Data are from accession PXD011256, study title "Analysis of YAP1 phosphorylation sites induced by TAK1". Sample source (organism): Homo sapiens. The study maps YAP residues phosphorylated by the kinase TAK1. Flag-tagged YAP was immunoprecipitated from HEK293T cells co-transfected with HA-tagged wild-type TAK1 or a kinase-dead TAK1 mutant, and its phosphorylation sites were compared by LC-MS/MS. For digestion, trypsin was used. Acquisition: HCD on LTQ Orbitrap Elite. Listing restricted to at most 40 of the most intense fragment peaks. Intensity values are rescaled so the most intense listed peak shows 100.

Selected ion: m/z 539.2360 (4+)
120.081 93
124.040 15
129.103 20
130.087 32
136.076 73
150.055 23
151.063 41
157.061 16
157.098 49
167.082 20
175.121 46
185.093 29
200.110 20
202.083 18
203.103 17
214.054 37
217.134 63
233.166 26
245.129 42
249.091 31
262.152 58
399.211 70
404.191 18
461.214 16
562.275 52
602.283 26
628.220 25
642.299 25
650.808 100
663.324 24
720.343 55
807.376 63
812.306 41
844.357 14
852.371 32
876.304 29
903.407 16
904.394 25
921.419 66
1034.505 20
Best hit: TM(ox)TTNSSDPFLNSGTYHSR + a sodium ion in place of a proton (+21.982 Da) (site open), probability 90%
Protein match: Transcriptional coactivator YAP1 (YAP1, P46937)
Location: 376-394
Species: Homo sapiens
Neutral mass: 2152.915 Da
Fragment assignments: imm. F at 120.081, imm. Y at 136.076, y_3+ at 399.211, y_8+ at 921.419, y_7+ at 807.376, y_2+ at 262.152, y_6+ at 720.343, y_4+ at 562.275, y_1+ at 175.121, y_2-NH3+ at 245.129, b_8-CH4SO+ at 812.306, y_15++ at 852.371, b_2+ at 249.091, b_2-CH4SO+ at 185.093, b_8+ at 876.304, y_8-NH3+ at 904.394, y_5+ at 663.324, y_9+ at 1034.505, y_3++ at 200.110, y_7++ at 404.191, internal NS at 202.083, internal TT at 203.103, y_8-H2O+ at 903.407, y_8++ at 461.214